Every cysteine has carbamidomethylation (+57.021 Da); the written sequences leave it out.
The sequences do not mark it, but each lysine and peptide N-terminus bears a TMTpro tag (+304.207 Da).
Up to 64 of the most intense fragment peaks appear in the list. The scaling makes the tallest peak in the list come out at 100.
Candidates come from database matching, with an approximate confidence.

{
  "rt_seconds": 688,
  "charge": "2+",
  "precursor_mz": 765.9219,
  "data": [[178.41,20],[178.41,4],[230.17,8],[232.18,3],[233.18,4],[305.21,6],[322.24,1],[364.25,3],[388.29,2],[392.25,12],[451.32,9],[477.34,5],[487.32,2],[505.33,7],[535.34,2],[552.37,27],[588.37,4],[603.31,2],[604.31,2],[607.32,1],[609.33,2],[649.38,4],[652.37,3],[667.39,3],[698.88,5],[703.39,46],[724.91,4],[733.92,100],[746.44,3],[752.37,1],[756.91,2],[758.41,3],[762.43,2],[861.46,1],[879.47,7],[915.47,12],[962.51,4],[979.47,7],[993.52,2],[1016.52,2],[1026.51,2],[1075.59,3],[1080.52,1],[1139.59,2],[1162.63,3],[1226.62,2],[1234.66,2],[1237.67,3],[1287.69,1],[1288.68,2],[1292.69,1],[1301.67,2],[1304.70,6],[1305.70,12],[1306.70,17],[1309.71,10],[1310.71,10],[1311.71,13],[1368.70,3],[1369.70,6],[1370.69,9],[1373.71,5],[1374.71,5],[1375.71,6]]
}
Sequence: SLM[+15.9949]DPDTK [very high, 99%]
PTMs: oxidation on M3 | Molecular formula: C53[13C]14H113N11[15N]4O22S | Monoisotopic mass: 1529.8256 Da | Mass error: +2.4 ppm | Share of listed intensity explained: 60% | Species: Homo sapiens | Neutral mass: 1529.829 Da | Residues whose order the peaks leave open: D4-P5
Assignments:
m/z 451.32: y1 +K
m/z 552.37: y2 +T
m/z 667.39: y3 +D
m/z 879.47: y5 +DP
m/z 1026.51: y6 +M[+15.9949]
m/z 1139.59: y7 +L
m/z 392.25: b1 +S
m/z 505.33: b2 +L
m/z 652.37: b3 +M[+15.9949]
m/z 979.47: b6 +DPD
m/z 1080.52: b7 +T
m/z 535.34: y2-NH3
m/z 649.38: y3-H2O
m/z 746.44: y4-H2O
m/z 861.46: y5-H2O
m/z 962.51: y6-CH4SO
m/z 1075.59: y7-CH4SO
m/z 487.32: b2-H2O
m/z 588.37: b3-CH4SO
m/z 703.39: b4-CH4SO
m/z 915.47: b6-CH4SO
m/z 1016.52: b7-CH4SO
m/z 364.25: a1
m/z 477.34: a2
m/z 733.92: parent-CH4SO++
m/z 756.91: parent-H2O++
m/z 305.21: whole tag

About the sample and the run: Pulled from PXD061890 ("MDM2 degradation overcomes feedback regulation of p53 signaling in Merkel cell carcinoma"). Material from Homo sapiens was analysed. The proteins underwent trypsin digestion. The instrument in this experiment was Orbitrap Fusion Lumos; ions were fragmented by HCD.